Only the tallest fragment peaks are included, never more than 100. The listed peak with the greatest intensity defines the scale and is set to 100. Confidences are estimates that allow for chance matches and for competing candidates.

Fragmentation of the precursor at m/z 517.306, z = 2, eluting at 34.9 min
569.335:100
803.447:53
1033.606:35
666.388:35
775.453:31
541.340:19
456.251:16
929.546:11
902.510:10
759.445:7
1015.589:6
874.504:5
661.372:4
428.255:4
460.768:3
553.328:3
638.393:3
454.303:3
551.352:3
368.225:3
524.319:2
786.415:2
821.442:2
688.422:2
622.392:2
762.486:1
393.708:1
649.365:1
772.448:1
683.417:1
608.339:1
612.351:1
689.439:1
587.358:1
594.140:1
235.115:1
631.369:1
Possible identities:
1. DRALLPHVL	secure, 99%
Elemental formula: C47H80N14O12
Calculated monoisotopic mass: 1032.6080 Da
Intensity explained: 85%
Bonds covered: 6 of 8
Stretches of unproven order: D1-R2, A3-L4
Fragment ions: 569.34 is b5; 803.45 is b7; 1033.61 is precursor; 666.39 is b6; 775.45 is a7; 541.34 is a5; 456.25 is b4; 902.51 is b8; 428.26 is a4; 638.39 is a6; 454.30 is internal RALL; 368.23 is y3; 786.42 is b7-NH3; 762.49 is y7; 393.71 is b7-NH3²⁺; 649.37 is b6-NH3; 235.12 is internal PH

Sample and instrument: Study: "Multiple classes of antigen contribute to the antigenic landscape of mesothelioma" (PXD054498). Biological source: Homo sapiens. Sample details: material: pleural effusion cells; clinical group: epithelioid malignant pleural mesothelioma; extract: HLA class I peptides (W6/32 immunoprecipitation). Which protease was used? None; the peptides were measured undigested. Tandem mass spectra were obtained on Bruker Daltonics timsTOF series.